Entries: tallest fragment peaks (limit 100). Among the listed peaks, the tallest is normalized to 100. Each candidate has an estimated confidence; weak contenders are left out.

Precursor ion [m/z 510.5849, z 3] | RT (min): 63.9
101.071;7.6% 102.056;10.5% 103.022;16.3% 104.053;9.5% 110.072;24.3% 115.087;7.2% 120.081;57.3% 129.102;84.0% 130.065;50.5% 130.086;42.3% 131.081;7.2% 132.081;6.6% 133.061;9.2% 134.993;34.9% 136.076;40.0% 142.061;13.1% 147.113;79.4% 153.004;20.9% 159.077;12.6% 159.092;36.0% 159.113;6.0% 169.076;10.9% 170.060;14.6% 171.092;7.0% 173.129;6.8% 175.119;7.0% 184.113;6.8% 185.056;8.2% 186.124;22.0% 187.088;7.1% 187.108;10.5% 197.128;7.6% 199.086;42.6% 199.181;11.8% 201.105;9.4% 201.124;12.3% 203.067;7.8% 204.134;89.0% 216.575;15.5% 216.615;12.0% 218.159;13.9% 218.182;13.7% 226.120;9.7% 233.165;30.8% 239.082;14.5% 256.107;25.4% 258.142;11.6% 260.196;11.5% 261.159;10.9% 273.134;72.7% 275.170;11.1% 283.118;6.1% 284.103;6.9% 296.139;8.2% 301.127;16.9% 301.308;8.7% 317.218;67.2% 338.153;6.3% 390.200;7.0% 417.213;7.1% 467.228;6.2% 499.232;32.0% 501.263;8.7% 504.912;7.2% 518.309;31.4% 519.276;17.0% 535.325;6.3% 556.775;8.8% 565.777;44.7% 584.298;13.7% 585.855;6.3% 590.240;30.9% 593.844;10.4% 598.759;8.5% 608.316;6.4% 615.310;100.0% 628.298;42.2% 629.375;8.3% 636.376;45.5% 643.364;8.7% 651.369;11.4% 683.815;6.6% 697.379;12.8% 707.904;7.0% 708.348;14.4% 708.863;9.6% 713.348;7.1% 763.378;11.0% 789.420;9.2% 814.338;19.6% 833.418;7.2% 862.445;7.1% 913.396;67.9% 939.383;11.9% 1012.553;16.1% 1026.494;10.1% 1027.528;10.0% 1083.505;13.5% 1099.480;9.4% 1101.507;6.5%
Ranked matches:
1) NWVERYYSDIGK (prob. 0.99)
Modified residues: none | Calculated monoisotopic mass: 1528.7310 Da | Error: +1.2 ppm | Matched intensity: 40% | Backbone bonds with an ion: 7 of 11 | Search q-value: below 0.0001 | Order taken from the database: E4-Y7, S8-D9
Peak identities: 102.056 imm. E; 129.102 y1-H2O; 130.086 y1-NH3; 136.076 imm. Y; 147.113 y1; 159.092 imm. W; 159.113 y3++; 186.124 y2-H2O; 187.108 y2-NH3; 204.134 y2; 273.134 a2; 283.118 b2-H2O; 284.103 b2-NH3; 301.127 b2; 317.218 y3; 504.912 p-NH3+++; 519.276 y5; 556.775 y9-H2O++; 565.777 y9++; 598.759 b9-NH3++; 615.310 y10++; 708.348 y11++

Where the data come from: Species of origin: Mus musculus. Experimental condition: strain: C57BL/10J; extract: SDS lysate, MED FASP LysC and trypsin digest. The digestion used trypsin. The peptide ions were fragmented by HCD; the mass spectrometer was Q Exactive HF.